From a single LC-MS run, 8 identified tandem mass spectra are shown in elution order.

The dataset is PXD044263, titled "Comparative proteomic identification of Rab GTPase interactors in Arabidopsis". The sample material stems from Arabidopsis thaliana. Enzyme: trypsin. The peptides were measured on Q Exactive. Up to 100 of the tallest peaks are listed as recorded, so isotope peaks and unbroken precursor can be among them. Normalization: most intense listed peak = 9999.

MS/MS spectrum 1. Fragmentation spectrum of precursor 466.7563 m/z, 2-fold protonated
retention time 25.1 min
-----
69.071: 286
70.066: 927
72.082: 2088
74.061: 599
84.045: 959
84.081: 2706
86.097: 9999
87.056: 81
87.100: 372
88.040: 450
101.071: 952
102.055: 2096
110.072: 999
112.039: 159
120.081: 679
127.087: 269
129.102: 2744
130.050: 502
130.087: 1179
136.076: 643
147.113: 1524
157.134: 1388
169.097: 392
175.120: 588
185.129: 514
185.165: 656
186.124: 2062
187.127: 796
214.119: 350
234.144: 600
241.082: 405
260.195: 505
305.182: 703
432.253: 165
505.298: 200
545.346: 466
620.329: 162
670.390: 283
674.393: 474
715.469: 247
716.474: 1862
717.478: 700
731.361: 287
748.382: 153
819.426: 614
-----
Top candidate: IAQDSLASK
How sure: 99%
Modifications: none
Calculated monoisotopic mass: 931.4975 Da
Bond coverage: 7 of 8
Explained peaks: 147.113 y1 | 234.144 y2 | 305.182 y3 | 505.298 y5 | 620.329 y6 | 748.382 y7 | 819.426 y8 | 185.129 b2 | 129.102 y1-H2O | 130.087 y1-NH3 | 731.361 y7-NH3 | 157.134 a2 | 84.045 immonium Q-NH3 | 84.081 immonium K-NH3 | 86.097 immonium L/I | 88.040 immonium D | 101.071 immonium Q | 87.100 immonium L/I+i

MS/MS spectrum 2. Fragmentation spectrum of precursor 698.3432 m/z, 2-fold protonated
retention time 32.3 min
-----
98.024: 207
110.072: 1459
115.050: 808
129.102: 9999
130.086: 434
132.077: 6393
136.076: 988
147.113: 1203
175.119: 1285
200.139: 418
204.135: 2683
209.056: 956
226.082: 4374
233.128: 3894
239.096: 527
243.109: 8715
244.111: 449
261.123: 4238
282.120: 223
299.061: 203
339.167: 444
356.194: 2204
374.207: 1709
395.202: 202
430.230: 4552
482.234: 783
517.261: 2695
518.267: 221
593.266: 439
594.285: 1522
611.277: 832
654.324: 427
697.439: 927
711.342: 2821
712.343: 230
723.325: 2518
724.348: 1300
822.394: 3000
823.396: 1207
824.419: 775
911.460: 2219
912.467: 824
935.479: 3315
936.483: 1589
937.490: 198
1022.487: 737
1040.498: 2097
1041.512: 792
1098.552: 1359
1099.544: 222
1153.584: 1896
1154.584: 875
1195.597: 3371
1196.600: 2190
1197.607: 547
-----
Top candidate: NQLESIGHSPEGK
How sure: 90%
Modifications: none
Calculated monoisotopic mass: 1394.6790 Da
Bond coverage: 10 of 12
Explained peaks: 147.113 y1 | 204.135 y2 | 430.230 y4 | 517.261 y5 | 654.324 y6 | 711.342 y7 | 824.419 y8 | 911.460 y9 | 1040.498 y10 | 1153.584 y11 | 243.109 b2 | 356.194 b3 | 129.102 y1-H2O | 130.086 y1-NH3 | 1022.487 y10-H2O | 226.082 b2-NH3 | 339.167 b3-NH3 | 282.120 internal GHS | 395.202 internal SIGH | 110.072 immonium H | 244.111 b2+i | 518.267 y5+i | 712.343 y7+i | 912.467 y9+i | 1154.584 y11+i
Further peaks fit a co-eluting peptide: AKPYLVESTSGSR (2+, m/z 697.87): 175.119 y1 | 200.139 b2 | 594.285 y6 | 723.325 y7 | 822.394 y8 | 935.479 y9 | 1195.597 y11

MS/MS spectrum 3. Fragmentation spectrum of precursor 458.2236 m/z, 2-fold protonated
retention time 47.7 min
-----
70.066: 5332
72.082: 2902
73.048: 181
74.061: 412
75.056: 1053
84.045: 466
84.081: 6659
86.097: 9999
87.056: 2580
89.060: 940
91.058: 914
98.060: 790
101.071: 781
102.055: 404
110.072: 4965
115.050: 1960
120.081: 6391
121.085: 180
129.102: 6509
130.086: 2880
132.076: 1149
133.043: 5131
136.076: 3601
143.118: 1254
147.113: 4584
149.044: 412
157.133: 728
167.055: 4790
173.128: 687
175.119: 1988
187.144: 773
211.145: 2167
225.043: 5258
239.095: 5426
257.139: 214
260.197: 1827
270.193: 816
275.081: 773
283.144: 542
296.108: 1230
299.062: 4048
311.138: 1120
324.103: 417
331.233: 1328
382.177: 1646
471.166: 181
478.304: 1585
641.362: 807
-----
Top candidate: GGC[+57.0215]YFALK
How sure: 99%
Modifications: carbamidomethylation on C3
Calculated monoisotopic mass: 914.4320 Da
Bond coverage: 6 of 7
Explained peaks: 147.113 y1 | 260.197 y2 | 331.233 y3 | 478.304 y4 | 641.362 y5 | 115.050 b2 | 275.081 b3 | 129.102 y1-H2O | 130.086 y1-NH3 | 87.056 a2 | 382.177 internal YFA | 471.166 internal C[+57.0215]YF | 84.081 immonium K-NH3 | 86.097 immonium L/I | 120.081 immonium F | 133.043 immonium C(cam) | 136.076 immonium Y | 121.085 immonium F+i

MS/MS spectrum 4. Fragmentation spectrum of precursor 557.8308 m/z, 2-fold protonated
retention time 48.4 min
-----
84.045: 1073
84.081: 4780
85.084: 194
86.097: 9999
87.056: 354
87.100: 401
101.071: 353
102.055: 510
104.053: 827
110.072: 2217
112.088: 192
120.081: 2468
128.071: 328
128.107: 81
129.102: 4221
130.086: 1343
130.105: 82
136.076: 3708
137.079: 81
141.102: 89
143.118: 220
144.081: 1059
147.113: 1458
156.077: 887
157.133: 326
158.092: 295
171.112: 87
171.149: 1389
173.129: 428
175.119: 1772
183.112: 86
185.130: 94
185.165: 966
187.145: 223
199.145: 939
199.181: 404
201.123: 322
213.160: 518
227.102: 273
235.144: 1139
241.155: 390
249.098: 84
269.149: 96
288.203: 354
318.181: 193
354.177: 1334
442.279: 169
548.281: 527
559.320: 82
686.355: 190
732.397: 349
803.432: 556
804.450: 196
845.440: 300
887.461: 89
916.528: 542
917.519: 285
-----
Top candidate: VVLASSGVNLR
How sure: 98%
Modifications: none
Calculated monoisotopic mass: 1113.6506 Da
Bond coverage: 5 of 10
Explained peaks: 175.119 y1 | 288.203 y2 | 732.397 y7 | 803.432 y8 | 916.528 y9 | 199.145 b2 | 158.092 y1-NH3 | 171.149 a2 | 86.097 immonium L/I | 87.056 immonium N | 112.088 immonium R-NH3 | 87.100 immonium L/I+i

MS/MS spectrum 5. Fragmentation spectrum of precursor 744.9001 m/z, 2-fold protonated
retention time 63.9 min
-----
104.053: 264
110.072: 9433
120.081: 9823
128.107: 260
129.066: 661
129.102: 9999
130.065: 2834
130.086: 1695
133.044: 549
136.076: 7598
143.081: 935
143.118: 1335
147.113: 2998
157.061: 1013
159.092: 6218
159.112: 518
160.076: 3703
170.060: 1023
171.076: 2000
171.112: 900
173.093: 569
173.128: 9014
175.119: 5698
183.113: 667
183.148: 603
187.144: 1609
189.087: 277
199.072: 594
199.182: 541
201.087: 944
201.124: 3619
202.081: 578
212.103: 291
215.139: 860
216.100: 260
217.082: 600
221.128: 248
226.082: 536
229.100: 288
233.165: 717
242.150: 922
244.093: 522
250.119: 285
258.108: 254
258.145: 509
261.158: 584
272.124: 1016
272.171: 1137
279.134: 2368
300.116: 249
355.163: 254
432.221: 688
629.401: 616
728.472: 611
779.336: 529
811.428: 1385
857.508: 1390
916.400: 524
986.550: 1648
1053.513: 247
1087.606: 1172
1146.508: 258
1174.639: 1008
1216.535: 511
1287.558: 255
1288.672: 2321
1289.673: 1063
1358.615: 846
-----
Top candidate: TVNSTEEVVEIIR
How sure: 99%
Modifications: none
Calculated monoisotopic mass: 1487.7831 Da
Bond coverage: 8 of 12
Explained peaks: 175.119 y1 | 629.401 y5 | 728.472 y6 | 857.508 y7 | 986.550 y8 | 1087.606 y9 | 1174.639 y10 | 1288.672 y11 | 201.124 b2 | 183.113 b2-H2O | 173.128 a2 | 1289.673 y11+i

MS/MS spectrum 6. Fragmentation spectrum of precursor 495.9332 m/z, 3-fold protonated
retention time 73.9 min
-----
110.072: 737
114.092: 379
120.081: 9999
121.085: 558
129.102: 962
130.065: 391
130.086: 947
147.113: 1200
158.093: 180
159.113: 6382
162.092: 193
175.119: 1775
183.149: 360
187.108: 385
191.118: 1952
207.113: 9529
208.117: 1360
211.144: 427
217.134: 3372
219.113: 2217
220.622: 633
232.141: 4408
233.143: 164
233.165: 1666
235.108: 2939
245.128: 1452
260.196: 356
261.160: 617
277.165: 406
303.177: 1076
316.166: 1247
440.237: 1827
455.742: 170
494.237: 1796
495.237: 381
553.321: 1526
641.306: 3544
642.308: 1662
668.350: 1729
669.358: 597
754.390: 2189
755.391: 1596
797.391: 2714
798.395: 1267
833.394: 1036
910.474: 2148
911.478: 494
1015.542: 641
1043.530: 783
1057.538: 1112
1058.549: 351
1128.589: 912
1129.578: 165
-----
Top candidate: IPFAFLEDIHQR
How sure: 99%
Modifications: none
Calculated monoisotopic mass: 1484.7776 Da
Bond coverage: 10 of 11
Explained peaks: 175.119 y1 | 303.177 y2 | 440.237 y3 | 220.622 y3^2 | 553.321 y4 | 277.165 y4^2 | 668.350 y5 | 797.391 y6 | 910.474 y7 | 455.742 y7^2 | 1057.538 y8 | 1128.589 y9 | 211.144 b2 | 158.093 y1-NH3 | 183.149 a2 | 316.166 internal PFA | 494.237 internal DIHQ | 110.072 immonium H | 120.081 immonium F | 121.085 immonium F+i | 495.237 internal DIHQ+i | 669.358 y5+i | 798.395 y6+i | 911.478 y7+i | 1058.549 y8+i

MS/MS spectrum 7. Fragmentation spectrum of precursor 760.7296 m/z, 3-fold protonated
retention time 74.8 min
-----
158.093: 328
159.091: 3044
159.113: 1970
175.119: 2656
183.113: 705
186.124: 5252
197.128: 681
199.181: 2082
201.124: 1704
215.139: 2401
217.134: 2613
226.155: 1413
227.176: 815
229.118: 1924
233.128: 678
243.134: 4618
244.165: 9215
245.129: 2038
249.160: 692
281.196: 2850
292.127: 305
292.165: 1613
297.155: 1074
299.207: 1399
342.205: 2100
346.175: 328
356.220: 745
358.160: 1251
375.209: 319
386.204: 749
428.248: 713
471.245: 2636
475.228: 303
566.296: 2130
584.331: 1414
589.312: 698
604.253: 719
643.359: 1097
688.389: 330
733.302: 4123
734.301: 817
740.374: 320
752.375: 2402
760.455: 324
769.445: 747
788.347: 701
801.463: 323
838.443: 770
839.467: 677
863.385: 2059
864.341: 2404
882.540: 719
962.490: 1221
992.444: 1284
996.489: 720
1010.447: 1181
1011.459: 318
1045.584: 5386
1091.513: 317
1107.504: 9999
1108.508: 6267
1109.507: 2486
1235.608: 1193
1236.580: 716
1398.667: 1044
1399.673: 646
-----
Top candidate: GKLEVELLYKPFTEEEMPK
How sure: 99%
Modifications: none
Calculated monoisotopic mass: 2279.1759 Da
Bond coverage: 11 of 18
Explained peaks: 244.165 y2 | 375.209 y3 | 863.385 y7 | 1010.447 y8 | 1107.504 y9 | 1235.608 y10 | 1398.667 y11 | 186.124 b2 | 299.207 b3 | 428.248 b4 | 769.445 b7 | 882.540 b8 | 1045.584 b9 | 226.155 y2-H2O | 992.444 y8-H2O | 281.196 b3-H2O | 199.181 internal LL-CO | 201.124 internal EV-CO | 215.139 internal LE-CO | 217.134 internal PF-CO | 227.176 internal LL | 229.118 internal EV | 243.134 internal LE | 245.129 internal PF | 292.165 internal YK | 346.175 internal PFT | 356.220 internal ELL | 358.160 internal EVE | 471.245 internal LEVE | 733.302 internal PFTEEE | 734.301 internal PFTEEE+i | 1108.508 y9+i | 1109.507 y9+2i | 1399.673 y11+i

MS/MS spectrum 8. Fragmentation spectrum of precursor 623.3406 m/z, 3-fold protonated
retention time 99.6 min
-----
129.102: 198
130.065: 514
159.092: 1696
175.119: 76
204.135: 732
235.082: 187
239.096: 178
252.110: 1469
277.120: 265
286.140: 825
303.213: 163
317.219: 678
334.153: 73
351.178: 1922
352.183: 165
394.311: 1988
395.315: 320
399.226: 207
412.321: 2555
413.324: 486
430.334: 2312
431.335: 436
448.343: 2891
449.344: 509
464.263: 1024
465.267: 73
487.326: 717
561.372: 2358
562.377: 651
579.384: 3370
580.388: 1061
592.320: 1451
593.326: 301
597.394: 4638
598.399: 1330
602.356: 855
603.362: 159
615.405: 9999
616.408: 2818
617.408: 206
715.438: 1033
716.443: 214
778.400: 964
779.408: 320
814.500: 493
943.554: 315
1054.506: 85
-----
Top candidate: NHVIQWFEVLDGLLGK
How sure: 99%
Modifications: none
Calculated monoisotopic mass: 1866.9992 Da
Bond coverage: 12 of 15
Explained peaks: 204.135 y2 | 317.219 y3 | 487.326 y5 | 602.356 y6 | 715.438 y7 | 814.500 y8 | 943.554 y9 | 252.110 b2 | 351.178 b3 | 464.263 b4 | 592.320 b5 | 778.400 b6 | 1054.506 b8 | 129.102 y1-H2O | 235.082 b2-NH3 | 334.153 b3-NH3 | 286.140 internal LDG | 399.226 internal LDGL | 159.092 immonium W | 352.183 b3+i | 465.267 b4+i | 593.326 b5+i | 603.362 y6+i | 716.443 y7+i | 779.408 b6+i